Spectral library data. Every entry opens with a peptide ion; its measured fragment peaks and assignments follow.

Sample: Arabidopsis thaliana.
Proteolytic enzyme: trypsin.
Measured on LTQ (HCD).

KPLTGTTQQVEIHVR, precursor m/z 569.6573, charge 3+
    120.0805 [356]
    129.0661 [125]
    129.1017 [967]
    130.0859 [288]
    136.0751 [365]
    143.0818 [117]
    143.1173 [337]
    147.1124 [538]
    155.0818 [117]
    159.0762 [121]
    167.0925 [510]
    175.1181 [518] "y1"
    181.0602 [268]
    183.1127 [119]
    183.1492 [157]
    197.1285 [125]
    199.0712 [190]
    200.1395 [171]
    201.1234 [167]
    215.1379 [236]
    217.0810 [999]
    218.1500 [193]
    226.0865 [142]
    226.1171 [208]
    226.1550 [126] "b2"
    233.1309 [251]
    240.0984 [140]
    244.1667 [136]
    245.0755 [522]
    258.1456 [151]
    262.1039 [180]
    272.1247 [189]
    274.1877 [128] "y2"
    324.1463 [148]
    341.2130 [157]
    365.2195 [285]
    373.1325 [309]
    396.7231 [130]
    411.2459 [287] "y3"
    438.2173 [383]
    438.7122 [231]
    494.2597 [328]
    524.3300 [363] "y4"
    598.3603 [149] "b6"
    623.3036 [312]
    653.3738 [842] "y5"
    694.3381 [636]
    699.4009 [189] "b7"
    705.3638 [162]
    709.3687 [143]
    752.4446 [487] "y6"
    756.8741 [186]
    757.3748 [210]
    765.3738 [827]
    827.4630 [191] "b8"
    849.4230 [118]
    863.4828 [159] "y7-NH3"
    876.4078 [328]
    877.4216 [328]
    878.4097 [124]
    880.5037 [314] "y7"
    893.4365 [259]
    895.4241 [221]
    955.5219 [164] "b9"
Reliability: near certain

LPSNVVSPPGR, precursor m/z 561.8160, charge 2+
    120.0804 [450]
    127.0858 [147]
    129.1019 [999]
    130.0859 [525]
    136.0753 [390]
    141.0650 [116]
    141.1016 [151]
    143.1175 [200]
    147.1123 [746]
    155.0810 [123]
    158.0919 [285] "y1-NH3"
    159.0757 [220]
    159.0911 [324]
    167.0922 [132]
    169.0965 [209]
    171.1123 [117]
    172.1138 [186]
    175.1184 [740] "y1"
    177.1017 [267]
    183.1486 [142] "a2"
    185.0911 [174]
    185.1632 [112]
    186.1225 [117]
    200.1381 [117]
    201.1227 [210]
    202.0823 [118]
    204.1333 [144]
    211.1433 [199] "b2"
    215.1384 [127]
    217.1367 [553]
    234.1424 [200]
    235.1179 [167]
    244.0913 [125]
    244.1638 [141]
    245.1293 [123]
    255.1443 [151]
    260.1962 [279]
    261.1569 [113]
    262.1407 [110]
    299.1328 [134] "int PSN"
    302.1118 [166]
    302.1491 [204]
    319.1602 [136]
    332.1338 [110]
    333.1899 [191]
    357.2489 [456]
    370.2050 [124]
    398.2017 [279] "int PSNV"
    426.2451 [325] "y4"
    483.2865 [121]
    505.2752 [118] "y10 2+"
    511.6824 [113]
    513.2755 [566] "y5"
    516.3167 [126]
    531.7022 [123]
    612.3451 [765] "y6"
    660.3765 [113]
    711.4097 [163] "y7"
    767.3607 [199]
    825.4446 [163] "y8"
    877.4221 [331]
    912.4803 [456] "y9"
    923.4582 [155]
    1009.5366 [142] "y10"
Reliability: near certain

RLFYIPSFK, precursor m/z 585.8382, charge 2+
    120.0802 [999] "immonium F"
    127.0858 [210]
    129.1016 [779] "y1-H2O"
    130.0647 [96]
    130.0855 [412] "y1-NH3"
    136.0748 [462] "immonium Y"
    141.1013 [101]
    143.1169 [289]
    147.1117 [565] "y1"
    158.0917 [140]
    159.0751 [103]
    159.0910 [110]
    167.0924 [94]
    169.0970 [76]
    169.1326 [155]
    171.1122 [91]
    173.1271 [205]
    175.1188 [328]
    177.1013 [119]
    183.1118 [85]
    183.1479 [170] "int IP-CO"
    185.0913 [95] "int PS"
    185.1635 [79]
    186.1224 [148]
    197.1275 [127]
    199.1795 [91]
    201.1221 [232]
    211.1435 [114] "int IP"
    227.1744 [116]
    246.1795 [73]
    249.1579 [187]
    276.1695 [76] "y2-H2O"
    277.1525 [139] "y2-NH3"
    288.1989 [146]
    294.1783 [312] "y2"
    326.1688 [98]
    340.2584 [79]
    357.2471 [332]
    460.2527 [89] "y4-H2O"
    478.2625 [354] "y4"
    511.3195 [74]
    576.8242 [89] "p-H2O 2+"
    580.3204 [347] "b4"
    588.3071 [121]
    665.4108 [437] "a5"
    693.4028 [699] "b5"
    710.4122 [78]
    784.4146 [99]
    785.4114 [115]
    797.4431 [132]
    812.4596 [171]
    826.3412 [87]
    849.4890 [151] "a7"
    859.4709 [140] "b7-H2O"
    872.4689 [102]
    877.4924 [315] "b7"
    891.4639 [89]
    896.5026 [129]
    900.4428 [159]
    996.5645 [315] "a8"
    997.5520 [74]
    1024.5490 [134] "b8"
    1056.5238 [184]
    1115.5781 [131]
Reliability: near certain

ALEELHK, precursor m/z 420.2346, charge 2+
    120.0803 [192]
    127.0861 [89]
    129.1019 [999] "y1-H2O"
    130.0861 [305] "y1-NH3"
    136.0755 [423]
    141.1022 [102]
    143.1177 [251]
    147.1124 [476] "y1"
    148.0756 [93]
    157.1331 [845] "a2"
    158.0918 [205]
    167.0930 [263]
    173.0917 [69]
    173.1281 [168]
    175.1185 [499]
    183.1132 [80]
    185.1281 [217] "b2"
    185.1643 [447]
    186.1239 [78]
    187.1433 [153]
    193.0965 [540]
    201.1223 [73]
    204.1336 [80]
    213.1586 [81]
    215.1380 [153]
    225.8199 [124]
    225.8450 [78]
    239.1128 [65]
    243.1327 [85]
    244.1641 [88]
    251.1497 [130]
    261.1593 [79]
    266.1600 [160] "y2-H2O"
    274.1860 [93]
    284.1707 [300] "y2"
    288.2024 [81]
    290.1429 [86]
    306.1796 [114]
    319.1691 [159] "y5-H2O 2+"
    338.1792 [71] "b6-H2O 2+"
    350.1441 [84]
    368.1554 [188]
    397.2545 [199] "y3"
    463.2279 [123]
    481.2391 [221]
    490.2602 [85]
    498.3008 [144]
    505.2349 [398]
    509.2360 [108] "int EELH"
    526.2958 [82] "y4"
    594.3196 [112]
    596.2711 [66]
    609.3287 [115]
    618.3154 [94]
    619.3164 [128]
    625.2582 [96]
    627.3426 [354]
    628.3336 [76]
    637.3280 [185] "y5-H2O"
    655.3381 [410] "y5"
    726.3022 [114]
    740.4374 [198]
    741.4227 [104]
    768.4261 [90] "y6"
Reliability: near certain

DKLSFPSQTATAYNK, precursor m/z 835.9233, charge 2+
    120.0805 [175] "immonium F"
    129.1017 [712] "y1-H2O"
    130.0858 [123] "y1-NH3"
    136.0751 [213] "immonium Y"
    147.1121 [315] "y1"
    159.0758 [101]
    159.0916 [78]
    175.1182 [228]
    218.1489 [82]
    226.1175 [407] "b2-H2O"
    232.0743 [77]
    234.1439 [121]
    244.1281 [461] "b2"
    255.1079 [76]
    261.1540 [318] "y2"
    270.1795 [101]
    313.1496 [86] "int PSQ"
    315.2017 [189]
    329.2175 [80] "a3"
    339.2014 [321] "b3-H2O"
    354.1753 [99]
    357.2114 [332] "b3"
    373.1829 [65]
    382.1700 [76]
    388.2545 [63]
    424.2178 [120] "y3"
    426.2312 [66] "b4-H2O"
    443.1881 [101]
    444.2450 [133] "b4"
    460.2059 [101]
    465.2433 [86]
    485.2371 [63] "int PSQTA"
    486.2677 [68]
    495.2544 [158] "y4"
    504.2844 [109]
    535.3179 [135]
    563.3219 [103]
    564.3098 [70]
    573.3044 [145] "b5-H2O"
    574.2938 [69]
    591.3113 [341] "b5"
    596.3018 [153] "y5"
    639.3068 [65]
    657.3120 [71]
    667.3432 [87] "y6"
    690.3393 [64]
    768.3939 [128]
    792.3965 [74]
    802.3704 [80]
    818.4340 [103]
    819.3830 [108]
    820.3756 [108]
    827.4055 [73] "p-NH3 2+"
    830.3979 [69]
    842.4298 [105]
    983.4704 [92] "y9"
    1063.5103 [104] "y10-NH3"
    1080.5281 [999] "y10"
    1114.4904 [69]
    1185.5222 [86]
    1227.6001 [184] "y11"
    1314.6268 [359] "y12"
    1427.7095 [128] "y13"
    1428.6953 [109]
Reliability: near certain